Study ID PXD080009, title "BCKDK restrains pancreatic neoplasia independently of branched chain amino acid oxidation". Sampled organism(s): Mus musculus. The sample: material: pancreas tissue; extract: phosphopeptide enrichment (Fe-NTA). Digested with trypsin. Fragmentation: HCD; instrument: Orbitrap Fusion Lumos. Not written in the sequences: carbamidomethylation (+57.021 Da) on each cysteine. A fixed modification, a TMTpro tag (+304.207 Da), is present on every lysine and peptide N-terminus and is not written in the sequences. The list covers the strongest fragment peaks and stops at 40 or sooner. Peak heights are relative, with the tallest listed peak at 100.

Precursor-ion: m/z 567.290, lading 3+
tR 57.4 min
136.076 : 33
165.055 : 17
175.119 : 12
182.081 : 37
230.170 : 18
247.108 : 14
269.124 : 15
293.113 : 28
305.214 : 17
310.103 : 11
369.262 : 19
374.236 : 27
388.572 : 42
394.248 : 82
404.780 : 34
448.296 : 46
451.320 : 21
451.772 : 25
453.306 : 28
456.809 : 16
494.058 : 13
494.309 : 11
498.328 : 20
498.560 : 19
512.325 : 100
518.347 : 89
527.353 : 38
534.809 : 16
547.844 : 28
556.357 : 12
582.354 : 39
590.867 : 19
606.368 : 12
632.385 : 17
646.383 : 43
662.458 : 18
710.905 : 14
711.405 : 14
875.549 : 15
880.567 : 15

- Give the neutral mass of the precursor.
  1698.848 Da, from (m/z − 1.00728) × 3.

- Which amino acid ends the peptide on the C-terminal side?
  Y, tyrosine.

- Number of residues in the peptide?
  9 residues long.

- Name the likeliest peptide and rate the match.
  #1 KASQAS[+79.9663]QEY 99%

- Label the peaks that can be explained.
  182.081 is y1 | 369.262 is b1 2+ | 404.780 is b2 2+ | 448.296 is b3 2+ | 512.325 is b4 2+ | 547.844 is b5 2+ | 293.113 is y2-H2O | 582.354 is b6-H3PO4 2+ | 646.383 is b7-H3PO4 2+ | 710.905 is b8-H3PO4 2+ | 136.076 is Imm-Y | 305.214 is whole tag | 711.405 is b8-H3PO4 2+ isotope